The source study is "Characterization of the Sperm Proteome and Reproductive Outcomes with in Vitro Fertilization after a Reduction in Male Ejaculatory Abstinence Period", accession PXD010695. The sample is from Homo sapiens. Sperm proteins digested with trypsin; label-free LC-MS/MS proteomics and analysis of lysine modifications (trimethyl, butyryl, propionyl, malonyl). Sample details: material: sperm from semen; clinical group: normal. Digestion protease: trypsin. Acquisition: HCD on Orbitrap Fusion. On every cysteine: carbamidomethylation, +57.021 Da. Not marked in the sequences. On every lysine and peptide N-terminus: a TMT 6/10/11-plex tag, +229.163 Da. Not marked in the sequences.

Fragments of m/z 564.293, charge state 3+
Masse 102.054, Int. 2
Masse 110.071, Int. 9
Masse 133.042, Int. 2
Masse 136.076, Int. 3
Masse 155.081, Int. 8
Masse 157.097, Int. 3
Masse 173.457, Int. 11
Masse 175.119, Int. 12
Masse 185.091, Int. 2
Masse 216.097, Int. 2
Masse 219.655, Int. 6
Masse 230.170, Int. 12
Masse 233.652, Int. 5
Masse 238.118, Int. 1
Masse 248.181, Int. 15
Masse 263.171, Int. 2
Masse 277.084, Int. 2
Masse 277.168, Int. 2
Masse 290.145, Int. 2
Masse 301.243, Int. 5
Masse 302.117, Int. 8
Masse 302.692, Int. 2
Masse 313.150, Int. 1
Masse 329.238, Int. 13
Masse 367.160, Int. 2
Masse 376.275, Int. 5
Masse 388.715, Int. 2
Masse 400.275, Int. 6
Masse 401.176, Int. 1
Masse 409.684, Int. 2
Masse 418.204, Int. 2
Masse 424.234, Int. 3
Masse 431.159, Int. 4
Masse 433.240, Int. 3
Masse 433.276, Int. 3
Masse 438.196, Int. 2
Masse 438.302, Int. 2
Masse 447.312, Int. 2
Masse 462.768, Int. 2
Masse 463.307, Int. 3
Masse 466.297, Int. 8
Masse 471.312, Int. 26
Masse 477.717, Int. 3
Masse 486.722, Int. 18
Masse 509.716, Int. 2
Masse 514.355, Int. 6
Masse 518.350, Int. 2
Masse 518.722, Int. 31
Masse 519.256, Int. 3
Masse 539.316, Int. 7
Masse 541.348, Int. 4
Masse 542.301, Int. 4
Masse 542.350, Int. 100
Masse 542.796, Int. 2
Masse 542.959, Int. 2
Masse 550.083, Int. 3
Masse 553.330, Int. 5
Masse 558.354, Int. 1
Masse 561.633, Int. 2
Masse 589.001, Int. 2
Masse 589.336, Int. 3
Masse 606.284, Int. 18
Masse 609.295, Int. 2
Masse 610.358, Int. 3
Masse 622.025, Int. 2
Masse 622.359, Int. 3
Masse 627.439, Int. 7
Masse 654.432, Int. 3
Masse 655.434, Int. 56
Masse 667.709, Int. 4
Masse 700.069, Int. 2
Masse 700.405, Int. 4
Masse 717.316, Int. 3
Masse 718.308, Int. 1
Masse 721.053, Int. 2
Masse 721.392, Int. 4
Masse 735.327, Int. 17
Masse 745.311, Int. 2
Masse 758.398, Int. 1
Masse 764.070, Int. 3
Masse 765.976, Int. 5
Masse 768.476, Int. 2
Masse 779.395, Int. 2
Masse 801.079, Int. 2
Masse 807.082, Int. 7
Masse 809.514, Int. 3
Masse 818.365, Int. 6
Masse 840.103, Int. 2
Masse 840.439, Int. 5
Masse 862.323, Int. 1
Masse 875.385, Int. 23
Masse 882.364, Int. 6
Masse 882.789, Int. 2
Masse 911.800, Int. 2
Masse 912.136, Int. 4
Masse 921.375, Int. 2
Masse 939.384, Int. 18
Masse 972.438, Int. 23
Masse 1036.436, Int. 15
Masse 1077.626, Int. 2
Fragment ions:
- 175.12: y1 +R
- 290.15: y2 +D
- 418.20: y3 +Q
- 519.26: y4 +T
- 606.28: y5 +S
- 735.33: y6 +E
- 882.36: y7 +M(ox)
- 939.38: y8 +G
- 1036.44: y9 +P
- 518.72: y9(2+)
- 329.24: b1 +V
- 400.28: b2 +A
- 471.31: b3 +A
- 542.35: b4 +A
- 655.43: b5 +L
- 809.51: b7 +PG
- 401.18: y3-17
- 717.32: y6-18
- 818.37: y7-64
- 875.39: y8-64
- 921.38: y8-18
- 972.44: y9-64
- 486.72: y9-64(2+)
- 509.72: y9-18(2+)
- 301.24: a1
- 514.36: a4
- 627.44: a5
- 542.96: precursor-64(3+)
- 155.08: int(PG)
- 277.08: int(M(ox)E)
- 302.12: int(PGM(ox))
- 431.16: int(PGM(ox)E)
- 102.05: immonium E
- 230.17: cleaved tag
Ranked matches:
#1 VAAALPGM(ox)ESTQDR [0.99]
Theoretical neutral mass: 1689.8559 Da | Explained intensity: 69% | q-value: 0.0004 | Taxon: Homo sapiens | Measured neutral mass: 1689.857 Da | Residues the ladder does not order: none